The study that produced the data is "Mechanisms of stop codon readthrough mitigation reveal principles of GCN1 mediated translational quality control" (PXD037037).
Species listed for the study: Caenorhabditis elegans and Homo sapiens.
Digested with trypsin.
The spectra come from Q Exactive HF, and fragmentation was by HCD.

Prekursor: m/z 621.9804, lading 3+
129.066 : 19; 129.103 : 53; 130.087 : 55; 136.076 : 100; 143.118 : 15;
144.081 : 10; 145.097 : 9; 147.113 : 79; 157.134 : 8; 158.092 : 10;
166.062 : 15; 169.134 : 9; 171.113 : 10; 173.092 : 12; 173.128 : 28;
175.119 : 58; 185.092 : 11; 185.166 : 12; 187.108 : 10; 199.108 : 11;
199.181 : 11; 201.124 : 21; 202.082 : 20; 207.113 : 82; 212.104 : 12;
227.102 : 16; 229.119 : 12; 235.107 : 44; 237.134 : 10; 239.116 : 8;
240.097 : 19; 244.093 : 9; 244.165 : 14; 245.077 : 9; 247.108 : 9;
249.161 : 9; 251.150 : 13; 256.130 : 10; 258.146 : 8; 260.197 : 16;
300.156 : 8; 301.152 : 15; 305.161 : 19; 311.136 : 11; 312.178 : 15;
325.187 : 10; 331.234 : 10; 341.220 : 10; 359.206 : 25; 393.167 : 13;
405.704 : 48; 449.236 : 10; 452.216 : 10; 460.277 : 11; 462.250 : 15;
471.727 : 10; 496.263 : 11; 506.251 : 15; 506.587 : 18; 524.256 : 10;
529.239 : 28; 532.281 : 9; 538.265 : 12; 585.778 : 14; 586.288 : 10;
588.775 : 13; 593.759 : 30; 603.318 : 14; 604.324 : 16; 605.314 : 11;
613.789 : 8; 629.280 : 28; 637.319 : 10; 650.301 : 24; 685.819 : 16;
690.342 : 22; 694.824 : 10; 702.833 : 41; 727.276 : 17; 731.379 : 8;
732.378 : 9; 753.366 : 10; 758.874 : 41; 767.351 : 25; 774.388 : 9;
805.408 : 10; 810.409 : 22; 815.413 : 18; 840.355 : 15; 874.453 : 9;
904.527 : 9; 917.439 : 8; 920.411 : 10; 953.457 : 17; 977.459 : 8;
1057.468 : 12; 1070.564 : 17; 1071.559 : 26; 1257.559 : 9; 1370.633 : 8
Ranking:
1. AYIHYRQDELDEAIK, high
PTMs: none; Formula: C83H126N22O27; Error: +1.7 ppm; Protein: Signal recognition particle subunit SRP72 (srpa-72, P91240); Stretches of unproven order: A1-Y2, Y5-D8, L10-D11
Fragment annotation: 136.076: imm(Y), 207.113: a2+, 147.113: y1+, 130.087: y1-NH3+, 129.103: y1-H2O+, 235.107: b2+, 702.833: b11++, 758.874: y12++, 529.239: int. RQDE, 767.351: b12++, 690.342: y11++, 506.587: y12+++ M+1, 815.413: y13++, 260.197: y2+, 506.251: y12+++, 588.775: b9++, 460.277: y4+, 331.234: y3+, 524.256: b8++